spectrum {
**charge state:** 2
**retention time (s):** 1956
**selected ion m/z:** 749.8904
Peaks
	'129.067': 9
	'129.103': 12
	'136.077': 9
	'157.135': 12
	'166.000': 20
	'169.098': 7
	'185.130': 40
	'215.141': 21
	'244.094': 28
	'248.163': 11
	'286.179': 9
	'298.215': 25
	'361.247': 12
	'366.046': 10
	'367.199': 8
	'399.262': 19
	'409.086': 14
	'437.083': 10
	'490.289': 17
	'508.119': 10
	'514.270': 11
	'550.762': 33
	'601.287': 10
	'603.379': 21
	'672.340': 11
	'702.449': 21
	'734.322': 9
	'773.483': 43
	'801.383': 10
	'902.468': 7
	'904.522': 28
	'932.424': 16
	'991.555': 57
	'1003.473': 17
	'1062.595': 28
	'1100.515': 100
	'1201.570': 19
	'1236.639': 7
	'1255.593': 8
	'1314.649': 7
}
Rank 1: LALTPAMESAFYGK (99%)
Molecular formula: C69H107N15O20S
Calculated mass: 1497.7538 Da
Error: +8.3 ppm
Bonds covered: 8 of 13
Protein: Aminopeptidase (C3Y92_09925, A0A4P6HLP9)
Protein positions: 62-75
Order taken from the database: L1-A2, P5-A6, S9-A10, Y12-K14
Labelled peaks:
- 367.199: y3+
- 514.270: y4+
- 672.340: y6+
- 801.383: y7+
- 932.424: y8+
- 1100.515: y10+
- 550.762: y10++
- 1201.570: y11+
- 601.287: y11++
- 1314.649: y12+
- 185.130: b2+
- 298.215: b3+
- 399.262: b4+
- 129.103: y1-H2O+
- 157.135: a2+
- 169.098: internal-PA
- 215.141: internal-LT
- 286.179: internal-ALT
- 136.077: immonium Y

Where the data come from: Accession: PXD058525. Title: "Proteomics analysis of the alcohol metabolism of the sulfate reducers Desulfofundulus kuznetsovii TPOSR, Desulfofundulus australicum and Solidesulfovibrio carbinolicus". Experimental condition: material: cells; genotype: wild type; treatment: electron donor: ethanol; dose: 20 mM; medium: sulfate basal medium with cobalt and vitamin B12; time: mid-exponential phase. The protease used was trypsin. Tandem mass spectra were obtained on Orbitrap Exploris 480 by means of HCD fragmentation.